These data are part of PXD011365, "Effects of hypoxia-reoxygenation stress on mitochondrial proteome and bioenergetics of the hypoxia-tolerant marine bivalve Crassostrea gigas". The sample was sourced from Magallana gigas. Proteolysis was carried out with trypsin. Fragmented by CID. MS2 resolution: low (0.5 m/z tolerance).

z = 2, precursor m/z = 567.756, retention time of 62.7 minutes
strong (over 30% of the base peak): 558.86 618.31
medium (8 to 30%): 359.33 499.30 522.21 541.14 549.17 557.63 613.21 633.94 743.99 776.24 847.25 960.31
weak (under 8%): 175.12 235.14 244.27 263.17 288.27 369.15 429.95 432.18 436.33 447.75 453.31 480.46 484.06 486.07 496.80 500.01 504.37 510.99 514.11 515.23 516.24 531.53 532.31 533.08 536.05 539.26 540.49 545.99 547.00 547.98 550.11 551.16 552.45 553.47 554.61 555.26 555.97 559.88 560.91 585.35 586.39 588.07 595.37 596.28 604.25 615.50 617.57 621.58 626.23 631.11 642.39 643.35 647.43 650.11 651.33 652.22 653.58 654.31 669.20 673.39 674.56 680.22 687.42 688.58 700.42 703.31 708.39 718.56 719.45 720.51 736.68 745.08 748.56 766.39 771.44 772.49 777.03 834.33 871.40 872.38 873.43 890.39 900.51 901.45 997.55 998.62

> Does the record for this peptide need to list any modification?
Yep: cyclisation to pyroglutamate on the N-terminus.

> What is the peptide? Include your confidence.
(pyro)-QEQDEYAIR
Estimated confidence: high
Lower-ranked matches: -

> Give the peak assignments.
parent-H2O++ (558.86) | b8 (960.31) | y4 (522.21) | y3 (359.33) | b6 (776.24) | b5 (613.21) | b7 (847.25) | y2 (288.27) | y6 (766.39) | y1 (175.12) | b4 (484.06) | b3 (369.15)

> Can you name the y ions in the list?
y1, y2, y3, y4 and y6.

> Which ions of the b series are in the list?
b3, b4, b5, b6, b7 and b8.